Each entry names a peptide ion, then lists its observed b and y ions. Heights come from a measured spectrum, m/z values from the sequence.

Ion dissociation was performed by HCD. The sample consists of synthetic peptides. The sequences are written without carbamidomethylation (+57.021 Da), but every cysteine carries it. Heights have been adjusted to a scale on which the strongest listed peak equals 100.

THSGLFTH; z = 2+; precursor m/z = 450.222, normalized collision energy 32
156.077 (I=100) = y1
239.114 (I=93) = b2
257.124 (I=37) = y2
326.146 (I=6) = b3
383.167 (I=4) = b4
399.698 (I=21) = y7++
404.193 (I=11) = y3
496.251 (I=9) = b5
574.298 (I=10) = y5
643.320 (I=16) = b6
661.330 (I=33) = y6

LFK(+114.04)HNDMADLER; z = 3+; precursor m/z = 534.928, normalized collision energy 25
175.119 (I=7) = y1
261.160 (I=16) = b2
304.162 (I=7) = y2
377.703 (I=8) = b5++
417.246 (I=20) = y3
435.217 (I=33) = b6++
500.737 (I=24) = b7++
503.298 (I=6) = b3
532.273 (I=51) = y4
536.256 (I=16) = b8++
550.743 (I=16) = y9++
593.769 (I=9) = b9++
603.310 (I=75) = y5
640.357 (I=9) = b4
671.812 (I=100) = y10++
734.350 (I=29) = y6
745.346 (I=83) = y11++
849.377 (I=10) = y7
869.426 (I=5) = b6
963.420 (I=10) = y8
1100.479 (I=6) = y9

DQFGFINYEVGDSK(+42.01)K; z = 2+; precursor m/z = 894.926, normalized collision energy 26
147.113 (I=5) = y1
244.093 (I=76) = b2
317.218 (I=8) = y2
391.161 (I=15) = b3
404.250 (I=17) = y3
448.183 (I=22) = b4
519.277 (I=8) = y4
576.299 (I=55) = y5
595.251 (I=27) = b5
597.804 (I=1) = y10++
671.338 (I=2) = y11++
675.367 (I=31) = y6
708.335 (I=10) = b6
773.383 (I=19) = y13++
804.410 (I=33) = y7
822.378 (I=3) = b7
967.473 (I=38) = y8
985.441 (I=5) = b8
1081.516 (I=100) = y9
1114.484 (I=3) = b9
1194.600 (I=68) = y10
1213.552 (I=2) = b10
1341.668 (I=21) = y11
1398.690 (I=52) = y12
1545.758 (I=23) = y13

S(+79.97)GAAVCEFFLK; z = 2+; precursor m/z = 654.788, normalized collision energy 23
147.113 (I=16) = y1
225.027 (I=6) = b2
260.197 (I=11) = y2
296.064 (I=85) = b3
367.101 (I=34) = b4
407.265 (I=6) = y3
466.170 (I=19) = b5
507.260 (I=8) = y8++
554.334 (I=10) = y4
683.376 (I=11) = y5
843.407 (I=100) = y6
942.475 (I=73) = y7
1013.512 (I=97) = y8

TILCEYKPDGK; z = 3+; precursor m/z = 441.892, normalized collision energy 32
147.113 (I=7) = y1
204.134 (I=69) = y2
215.139 (I=28) = b2
319.161 (I=7) = y3
328.223 (I=1) = b3
354.190 (I=1) = y6++
416.214 (I=100) = y4
418.711 (I=1) = y7++
498.726 (I=69) = y8++
544.309 (I=21) = y5
555.268 (I=42) = y9++
611.810 (I=2) = y10++
707.372 (I=31) = y6
836.415 (I=43) = y7
996.445 (I=25) = y8

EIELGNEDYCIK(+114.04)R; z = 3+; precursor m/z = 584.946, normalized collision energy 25
175.119 (I=84) = y1
243.134 (I=21) = b2
345.689 (I=10) = y4++
372.177 (I=11) = b3
417.257 (I=23) = y2
427.221 (I=6) = y5++
484.735 (I=5) = y6++
530.341 (I=24) = y3
549.256 (I=13) = y7++
634.788 (I=100) = y9++
690.372 (I=34) = y4
691.330 (I=80) = y10++
755.851 (I=51) = y11++
853.435 (I=16) = y5
968.462 (I=21) = y6

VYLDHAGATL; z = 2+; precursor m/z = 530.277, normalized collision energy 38
132.102 (I=100) = y1
233.150 (I=72) = y2
263.139 (I=61) = b2
314.658 (I=1) = b5++
376.223 (I=3) = b3
378.687 (I=2) = b7++
432.245 (I=6) = y5
491.250 (I=5) = b4
569.304 (I=41) = y6
628.309 (I=27) = b5
684.331 (I=22) = y7
699.346 (I=27) = b6
756.367 (I=40) = b7
797.415 (I=41) = y8
827.405 (I=29) = b8
928.452 (I=4) = b9
960.479 (I=20) = y9

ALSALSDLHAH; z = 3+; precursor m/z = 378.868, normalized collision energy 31
156.077 (I=38) = y1
182.590 (I=5) = y3++
185.128 (I=50) = b2
227.114 (I=42) = y2
239.132 (I=12) = y4++
272.160 (I=20) = b3
296.646 (I=4) = y5++
340.162 (I=19) = y6++
364.173 (I=41) = y3
396.704 (I=25) = y7++
432.222 (I=4) = y8++
475.738 (I=3) = y9++
477.257 (I=37) = y4
592.284 (I=30) = y5
679.316 (I=100) = y6
792.400 (I=30) = y7
863.437 (I=4) = y8
950.469 (I=2) = y9

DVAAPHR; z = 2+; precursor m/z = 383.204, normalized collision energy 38
175.119 (I=94) = y1
215.103 (I=71) = b2
286.140 (I=12) = b3
312.178 (I=7) = y2
409.231 (I=66) = y3
480.268 (I=27) = y4
551.305 (I=100) = y5

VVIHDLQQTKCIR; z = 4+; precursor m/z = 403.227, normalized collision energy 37
175.119 (I=66) = y1
199.144 (I=8) = b2
288.203 (I=24) = y2
339.192 (I=4) = y5++
403.232 (I=11) = b7++
433.559 (I=60) = y10+++
448.234 (I=100) = y3
467.250 (I=5) = y7++
479.262 (I=4) = b12+++
523.792 (I=12) = y8++
576.329 (I=72) = y4
581.306 (I=33) = y9++
649.835 (I=35) = y10++
677.376 (I=81) = y5
805.435 (I=56) = y6
933.493 (I=33) = y7
1046.578 (I=31) = y8
1161.604 (I=29) = y9

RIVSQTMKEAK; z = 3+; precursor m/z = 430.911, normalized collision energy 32
147.113 (I=61) = y1
218.150 (I=100) = y2
270.192 (I=72) = b2
347.193 (I=41) = y3
354.191 (I=16) = y6++
369.261 (I=98) = b3
456.293 (I=71) = b4
475.287 (I=77) = y4
537.292 (I=71) = b9++
572.811 (I=21) = b10++
584.352 (I=72) = b5
606.328 (I=66) = y5
685.399 (I=59) = b6
707.376 (I=41) = y6
816.440 (I=60) = b7
944.535 (I=17) = b8